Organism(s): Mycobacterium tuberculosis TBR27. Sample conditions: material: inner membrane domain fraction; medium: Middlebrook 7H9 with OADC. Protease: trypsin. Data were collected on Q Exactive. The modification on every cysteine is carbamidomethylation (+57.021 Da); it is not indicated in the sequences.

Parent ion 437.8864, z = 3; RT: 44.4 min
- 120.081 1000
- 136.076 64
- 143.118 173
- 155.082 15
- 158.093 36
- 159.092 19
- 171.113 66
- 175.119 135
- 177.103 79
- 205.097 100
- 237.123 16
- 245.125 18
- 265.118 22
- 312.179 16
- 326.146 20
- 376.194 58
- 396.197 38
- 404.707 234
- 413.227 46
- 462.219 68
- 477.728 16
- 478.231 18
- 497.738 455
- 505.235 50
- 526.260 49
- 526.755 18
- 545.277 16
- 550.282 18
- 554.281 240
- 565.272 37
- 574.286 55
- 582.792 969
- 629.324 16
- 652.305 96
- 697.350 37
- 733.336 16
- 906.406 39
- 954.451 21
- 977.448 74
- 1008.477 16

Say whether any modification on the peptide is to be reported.
No, nothing to report.

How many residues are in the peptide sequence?
Its length is 11 residues.

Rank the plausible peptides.
FGIADRFENSR
Conf.: 99%

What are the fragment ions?
  120.08 immonium F
  582.79 y10^2
  497.74 y8^2
  554.28 y9^2
  404.71 y6^2
  143.12 internal GI-CO
  175.12 y1
  205.10 b2
  652.31 y5
  177.10 a2
  977.45 y8-NH3
  462.22 y7^2
  171.11 internal GI
  376.19 y3
  505.24 y4
  906.41 y7-NH3
  396.20 y6-NH3^2
  158.09 y1-NH3
  245.13 y2-NH3
  545.28 y9-H2O^2